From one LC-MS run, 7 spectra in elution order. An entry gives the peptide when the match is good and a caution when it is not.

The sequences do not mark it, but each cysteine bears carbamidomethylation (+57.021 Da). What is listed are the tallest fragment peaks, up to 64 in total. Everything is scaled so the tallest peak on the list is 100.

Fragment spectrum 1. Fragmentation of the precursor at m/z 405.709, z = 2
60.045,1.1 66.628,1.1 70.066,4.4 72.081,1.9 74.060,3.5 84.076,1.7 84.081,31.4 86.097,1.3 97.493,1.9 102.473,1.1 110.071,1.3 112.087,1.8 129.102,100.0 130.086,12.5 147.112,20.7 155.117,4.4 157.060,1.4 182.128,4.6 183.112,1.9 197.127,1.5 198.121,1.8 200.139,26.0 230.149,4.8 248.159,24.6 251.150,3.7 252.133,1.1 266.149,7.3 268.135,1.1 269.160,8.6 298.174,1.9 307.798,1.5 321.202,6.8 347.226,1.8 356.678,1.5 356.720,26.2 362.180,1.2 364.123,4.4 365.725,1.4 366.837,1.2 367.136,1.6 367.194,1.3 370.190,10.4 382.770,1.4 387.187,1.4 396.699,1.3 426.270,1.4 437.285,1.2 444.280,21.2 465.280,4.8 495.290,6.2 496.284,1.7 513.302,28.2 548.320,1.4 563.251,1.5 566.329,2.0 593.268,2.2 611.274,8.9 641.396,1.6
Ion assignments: {"y1 +K": 147.11, "y2 +T": 248.16, "y3 +V": 347.23, "y4 +P": 444.28, "y5 +S(ph)": 611.27, "y6++ +K": 370.19, "b2 +AK": 200.14, "b3 +S(ph)": 367.14, "b5 +PV": 563.25, "y1-H2O": 129.10, "y1-NH3": 130.09, "y2-H2O": 230.15, "y4-H2O": 426.27, "y5-H3PO4": 513.30, "y5-H2O": 593.27, "y6-H3PO4": 641.40, "y6-H3PO4++": 321.20, "b2-H2O": 182.13, "b2-NH3": 183.11, "b3-H3PO4": 269.16, "b5-H3PO4": 465.28, "b6-H3PO4": 566.33, "prec-H3PO4++": 356.72, "prec-H2O++": 396.70, "internal PV": 197.13, "internal PVT": 298.17, "internal S(ph)PV": 364.12, "P immonium": 70.07, "V immonium": 72.08, "T immonium": 74.06, "K-NH3 immonium": 84.08}
Best candidate: AKS(ph)PVTK, probability 95%
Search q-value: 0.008
Order not fixed by the main ion series: none

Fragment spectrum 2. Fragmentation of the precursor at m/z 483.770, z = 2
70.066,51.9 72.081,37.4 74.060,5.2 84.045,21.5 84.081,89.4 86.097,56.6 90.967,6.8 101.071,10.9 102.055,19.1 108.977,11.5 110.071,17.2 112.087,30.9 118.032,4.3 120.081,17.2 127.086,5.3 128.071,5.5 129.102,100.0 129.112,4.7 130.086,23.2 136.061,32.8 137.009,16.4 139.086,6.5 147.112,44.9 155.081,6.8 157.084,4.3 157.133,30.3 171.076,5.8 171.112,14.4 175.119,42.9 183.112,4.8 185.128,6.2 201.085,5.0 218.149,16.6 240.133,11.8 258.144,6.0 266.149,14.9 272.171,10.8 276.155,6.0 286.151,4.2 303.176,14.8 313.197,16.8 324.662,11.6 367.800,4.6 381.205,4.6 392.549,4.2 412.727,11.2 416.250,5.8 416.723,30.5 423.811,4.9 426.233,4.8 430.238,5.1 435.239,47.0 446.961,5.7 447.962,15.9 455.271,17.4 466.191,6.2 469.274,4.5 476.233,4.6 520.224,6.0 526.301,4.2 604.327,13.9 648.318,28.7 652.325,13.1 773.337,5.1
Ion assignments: no ion series assigned
Best candidate: no confident match

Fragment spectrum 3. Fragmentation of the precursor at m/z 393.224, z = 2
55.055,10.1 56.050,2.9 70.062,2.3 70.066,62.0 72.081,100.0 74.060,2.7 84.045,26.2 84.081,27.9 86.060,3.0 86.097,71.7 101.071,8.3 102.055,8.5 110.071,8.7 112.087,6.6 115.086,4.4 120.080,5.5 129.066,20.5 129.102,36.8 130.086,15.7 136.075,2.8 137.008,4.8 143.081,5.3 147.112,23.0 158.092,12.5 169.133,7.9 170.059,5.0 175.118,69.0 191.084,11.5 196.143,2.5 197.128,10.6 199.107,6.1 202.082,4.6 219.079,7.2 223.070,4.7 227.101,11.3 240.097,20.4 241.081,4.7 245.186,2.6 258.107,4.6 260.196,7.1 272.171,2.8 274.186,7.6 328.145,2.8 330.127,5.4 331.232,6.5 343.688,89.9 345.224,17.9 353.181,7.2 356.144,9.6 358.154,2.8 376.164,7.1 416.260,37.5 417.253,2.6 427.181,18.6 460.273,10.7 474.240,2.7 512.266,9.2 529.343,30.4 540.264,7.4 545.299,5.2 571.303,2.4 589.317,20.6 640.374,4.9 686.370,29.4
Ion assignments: {"y1 +K": 147.11, "y2 +L": 260.20, "y3 +A": 331.23, "y4 +E": 460.27, "y5 +E": 589.32, "y6 +P": 686.37, "y6++": 343.69, "b2 +VP": 197.13, "y1-H2O": 129.10, "y1-NH3": 130.09, "y5-H2O": 571.30, "a2": 169.13, "internal PE-CO": 199.11, "internal PE": 227.10, "internal EEA": 330.13, "internal PEE": 356.14, "internal PEEA": 427.18, "internal PEEAL": 540.26, "P immonium": 70.07, "V immonium": 72.08, "E-H2O immonium": 84.05, "K-NH3 immonium": 84.08, "L/I immonium": 86.10, "E immonium": 102.06}
Best candidate: VPEEALK, probability 95%
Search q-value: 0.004
Order not fixed by the main ion series: none

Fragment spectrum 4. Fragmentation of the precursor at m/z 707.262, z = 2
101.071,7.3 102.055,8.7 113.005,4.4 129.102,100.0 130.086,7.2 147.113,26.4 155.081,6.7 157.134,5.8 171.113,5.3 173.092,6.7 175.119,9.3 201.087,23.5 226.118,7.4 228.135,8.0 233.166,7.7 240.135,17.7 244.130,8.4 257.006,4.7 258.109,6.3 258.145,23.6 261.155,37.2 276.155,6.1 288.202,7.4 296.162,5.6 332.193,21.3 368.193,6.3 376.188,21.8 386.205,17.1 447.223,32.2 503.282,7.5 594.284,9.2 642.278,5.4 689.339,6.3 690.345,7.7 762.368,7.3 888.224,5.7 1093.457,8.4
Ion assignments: no ion series assigned
Best candidate: no confident match

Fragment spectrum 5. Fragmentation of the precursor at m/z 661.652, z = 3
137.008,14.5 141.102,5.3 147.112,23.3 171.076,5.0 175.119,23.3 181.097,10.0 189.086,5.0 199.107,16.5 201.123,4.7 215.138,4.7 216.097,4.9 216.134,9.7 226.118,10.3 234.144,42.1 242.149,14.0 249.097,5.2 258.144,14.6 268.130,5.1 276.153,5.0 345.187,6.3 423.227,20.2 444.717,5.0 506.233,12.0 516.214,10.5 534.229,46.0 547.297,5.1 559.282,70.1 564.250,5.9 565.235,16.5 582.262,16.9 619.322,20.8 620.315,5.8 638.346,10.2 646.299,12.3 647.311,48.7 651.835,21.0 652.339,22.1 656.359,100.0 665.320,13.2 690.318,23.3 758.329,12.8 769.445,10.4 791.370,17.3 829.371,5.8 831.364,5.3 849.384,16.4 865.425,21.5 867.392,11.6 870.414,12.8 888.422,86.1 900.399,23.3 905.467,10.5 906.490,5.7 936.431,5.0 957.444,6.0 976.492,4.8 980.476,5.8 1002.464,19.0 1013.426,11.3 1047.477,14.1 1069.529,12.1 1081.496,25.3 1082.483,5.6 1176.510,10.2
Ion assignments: no ion series assigned
Best candidate: unknown
Seems to contain ions of: ERLDEDAAFEK/2 at m/z 661.82, with y1 147.11, y2 276.15, y3 423.23, b6 758.33, b7 829.37, b9 1047.48, b10 1176.51

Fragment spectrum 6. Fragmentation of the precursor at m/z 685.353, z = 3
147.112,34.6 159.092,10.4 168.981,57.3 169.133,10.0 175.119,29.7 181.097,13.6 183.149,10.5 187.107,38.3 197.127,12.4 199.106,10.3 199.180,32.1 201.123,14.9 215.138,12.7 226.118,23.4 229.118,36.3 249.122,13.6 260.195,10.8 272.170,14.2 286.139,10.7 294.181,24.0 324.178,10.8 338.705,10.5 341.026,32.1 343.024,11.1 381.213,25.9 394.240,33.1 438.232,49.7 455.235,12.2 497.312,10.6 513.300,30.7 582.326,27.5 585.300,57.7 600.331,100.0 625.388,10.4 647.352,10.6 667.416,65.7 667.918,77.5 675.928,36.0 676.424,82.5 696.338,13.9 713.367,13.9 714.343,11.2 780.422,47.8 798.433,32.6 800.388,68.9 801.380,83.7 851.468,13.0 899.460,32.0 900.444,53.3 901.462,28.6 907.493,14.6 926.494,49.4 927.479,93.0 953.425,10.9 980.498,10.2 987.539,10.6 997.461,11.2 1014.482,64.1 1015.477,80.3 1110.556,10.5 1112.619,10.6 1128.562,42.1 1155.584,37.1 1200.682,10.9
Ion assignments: no ion series assigned
Best candidate: no confident match

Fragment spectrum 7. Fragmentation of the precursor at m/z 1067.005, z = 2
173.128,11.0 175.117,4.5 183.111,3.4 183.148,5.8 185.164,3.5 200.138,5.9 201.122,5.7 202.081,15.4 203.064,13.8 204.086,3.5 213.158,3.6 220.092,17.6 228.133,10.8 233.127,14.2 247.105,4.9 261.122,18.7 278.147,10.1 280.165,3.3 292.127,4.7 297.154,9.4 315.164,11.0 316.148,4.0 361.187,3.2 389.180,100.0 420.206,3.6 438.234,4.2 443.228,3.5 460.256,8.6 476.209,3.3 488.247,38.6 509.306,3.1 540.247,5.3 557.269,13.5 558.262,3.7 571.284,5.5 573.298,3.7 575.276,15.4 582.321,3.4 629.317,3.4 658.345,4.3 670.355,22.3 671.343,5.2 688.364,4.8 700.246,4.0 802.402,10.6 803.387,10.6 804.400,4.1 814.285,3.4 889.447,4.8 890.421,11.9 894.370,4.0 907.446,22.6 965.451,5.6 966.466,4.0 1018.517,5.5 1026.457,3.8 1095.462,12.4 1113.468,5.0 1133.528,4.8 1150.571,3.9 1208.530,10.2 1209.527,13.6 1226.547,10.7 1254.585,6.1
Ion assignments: no ion series assigned
Best candidate: unidentified

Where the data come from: The study covers Macaca mulatta and Rattus norvegicus. Digestion enzyme: trypsin. The data come from Q Exactive.